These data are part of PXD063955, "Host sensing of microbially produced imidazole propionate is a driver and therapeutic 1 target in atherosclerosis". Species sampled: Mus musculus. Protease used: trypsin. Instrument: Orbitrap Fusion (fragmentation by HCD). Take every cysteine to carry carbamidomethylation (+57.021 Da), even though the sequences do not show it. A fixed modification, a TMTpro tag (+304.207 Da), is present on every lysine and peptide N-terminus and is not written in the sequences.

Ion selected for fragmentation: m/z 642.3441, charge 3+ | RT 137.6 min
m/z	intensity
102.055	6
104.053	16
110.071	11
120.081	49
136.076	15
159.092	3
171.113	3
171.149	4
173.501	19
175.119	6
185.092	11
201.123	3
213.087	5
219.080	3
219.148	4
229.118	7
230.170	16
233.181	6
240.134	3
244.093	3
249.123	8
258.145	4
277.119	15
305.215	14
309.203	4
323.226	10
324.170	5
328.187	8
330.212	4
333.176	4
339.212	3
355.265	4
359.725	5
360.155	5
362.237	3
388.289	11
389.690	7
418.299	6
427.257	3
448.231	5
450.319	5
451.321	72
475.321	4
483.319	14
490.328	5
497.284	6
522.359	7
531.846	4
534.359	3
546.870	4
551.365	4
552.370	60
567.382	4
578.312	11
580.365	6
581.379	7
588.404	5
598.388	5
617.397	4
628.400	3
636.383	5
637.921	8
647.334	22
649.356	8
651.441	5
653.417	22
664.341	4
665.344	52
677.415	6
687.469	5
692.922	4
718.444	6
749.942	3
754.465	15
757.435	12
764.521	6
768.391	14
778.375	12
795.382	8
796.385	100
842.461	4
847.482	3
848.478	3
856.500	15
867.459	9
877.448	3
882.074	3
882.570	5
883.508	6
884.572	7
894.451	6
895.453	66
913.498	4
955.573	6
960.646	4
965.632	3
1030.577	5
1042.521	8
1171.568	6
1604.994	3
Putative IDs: {"GSESMVFETTTK": "99%"}
Formula: C71[13C]14H139N15[15N]4O28S
Calculated mass: 1924.0109 Da
Precursor mass error: -0.2 ppm
Matched intensity: 58%
Backbone bonds with an ion: 10 of 11
Source protein: Nuclear pore complex protein Nup133 (Nup133, Q8R0G9)
Position in protein: 497-508
Organism: Mus musculus
Peak labels: 102.055 (Imm-E), 104.053 (Imm-M), 120.081 (Imm-F), 219.080 (internal SM), 249.123 (internal FE-CO), 277.119 (internal FE), 305.215 (intact tag), 362.237 (b1), 451.321 (y1), 534.359 (y2-H2O), 552.370 (y2), 578.312 (b3), 647.334 (b4-H2O), 653.417 (y3), 665.344 (b4), 754.465 (y4), 768.391 (a5), 778.375 (b5-H2O), 796.385 (b5), 867.459 (a6), 877.448 (b6-H2O), 883.508 (y5), 895.453 (b6), 1030.577 (y6), 1042.521 (b7), 1171.568 (b8)